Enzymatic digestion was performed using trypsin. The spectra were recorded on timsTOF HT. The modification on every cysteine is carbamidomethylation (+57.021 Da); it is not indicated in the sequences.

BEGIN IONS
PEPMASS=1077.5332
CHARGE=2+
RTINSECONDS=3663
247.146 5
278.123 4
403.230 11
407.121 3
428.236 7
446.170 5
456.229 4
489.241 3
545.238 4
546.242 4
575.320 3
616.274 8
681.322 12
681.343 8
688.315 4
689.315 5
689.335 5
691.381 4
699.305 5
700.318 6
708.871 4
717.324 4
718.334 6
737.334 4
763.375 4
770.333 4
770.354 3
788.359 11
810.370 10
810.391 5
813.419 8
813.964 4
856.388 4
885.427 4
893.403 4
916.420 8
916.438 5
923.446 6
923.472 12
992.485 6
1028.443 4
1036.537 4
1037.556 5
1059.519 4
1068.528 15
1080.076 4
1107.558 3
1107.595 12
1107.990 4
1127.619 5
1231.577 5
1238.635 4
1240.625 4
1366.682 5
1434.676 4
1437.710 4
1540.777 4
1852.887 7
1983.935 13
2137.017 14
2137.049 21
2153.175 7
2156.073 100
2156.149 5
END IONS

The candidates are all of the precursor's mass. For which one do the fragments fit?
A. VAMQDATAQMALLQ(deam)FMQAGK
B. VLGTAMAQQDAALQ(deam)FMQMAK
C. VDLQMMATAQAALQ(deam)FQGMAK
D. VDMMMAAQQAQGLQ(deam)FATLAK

Candidate A: VAMQDATAQMALLQ(deam)FMQAGK.

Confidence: very high, 99%
Annotation:
mz,ion
403.230,y(4)
446.170,int(AMQD)
545.238,b(5)
616.274,b(6)
681.343,y(6)
699.305,b(7)-H2O
717.324,b(7)
770.354,b(8)-H2O
788.359,b(8)
810.391,y(7)
916.420,b(9)
923.472,y(8)
992.485,y(18)++
1036.537,y(9)
1068.528,precursor-H2O++
1107.595,y(10)
1231.577,b(12)
1238.635,y(11)
1366.682,y(12)
1437.710,y(13)
1852.887,y(17)
1983.935,y(18)